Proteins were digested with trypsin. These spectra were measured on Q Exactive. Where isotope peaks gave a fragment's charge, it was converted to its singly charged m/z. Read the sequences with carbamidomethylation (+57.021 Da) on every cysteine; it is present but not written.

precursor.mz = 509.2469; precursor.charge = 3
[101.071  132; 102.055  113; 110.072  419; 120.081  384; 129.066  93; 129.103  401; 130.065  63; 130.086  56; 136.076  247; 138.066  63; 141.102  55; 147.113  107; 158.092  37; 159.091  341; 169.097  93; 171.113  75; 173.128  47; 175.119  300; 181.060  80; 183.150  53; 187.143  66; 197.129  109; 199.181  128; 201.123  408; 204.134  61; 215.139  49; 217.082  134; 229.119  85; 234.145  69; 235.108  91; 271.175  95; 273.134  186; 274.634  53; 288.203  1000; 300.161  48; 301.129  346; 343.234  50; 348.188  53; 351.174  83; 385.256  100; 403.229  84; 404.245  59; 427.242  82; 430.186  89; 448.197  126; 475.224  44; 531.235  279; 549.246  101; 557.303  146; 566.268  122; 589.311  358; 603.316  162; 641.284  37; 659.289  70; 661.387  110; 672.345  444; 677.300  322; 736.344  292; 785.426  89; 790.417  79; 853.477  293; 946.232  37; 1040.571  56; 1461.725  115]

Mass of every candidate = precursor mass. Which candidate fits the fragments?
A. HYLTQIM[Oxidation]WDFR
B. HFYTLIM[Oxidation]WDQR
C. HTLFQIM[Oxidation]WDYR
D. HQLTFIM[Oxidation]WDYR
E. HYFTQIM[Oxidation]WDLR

Final answer: E, HYFTQIM[Oxidation]WDLR. A count of matched b and y ions gives 2 for A, 3 for B, 1 for C, 1 for D and 9 for E.

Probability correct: 99%
Peaks accounted for:
m/z 175.119: y(1)
m/z 288.203: y(2)
m/z 403.229: y(3)
m/z 589.311: y(4)
m/z 736.344: y(5)
m/z 301.129: b(2)
m/z 448.197: b(3)
m/z 549.246: b(4)
m/z 677.300: b(5)
m/z 158.092: y(1)-NH3
m/z 271.175: y(2)-NH3
m/z 672.345: y(5)-CH4SO
m/z 785.426: y(6)-CH4SO
m/z 430.186: b(3)-H2O
m/z 531.235: b(4)-H2O
m/z 659.289: b(5)-H2O
m/z 273.134: a(2)
m/z 201.123: internal-DL-CO
m/z 229.119: internal-DL
m/z 101.071: Q immonium
m/z 110.072: H immonium
m/z 120.081: F immonium
m/z 136.076: Y immonium
m/z 159.091: W immonium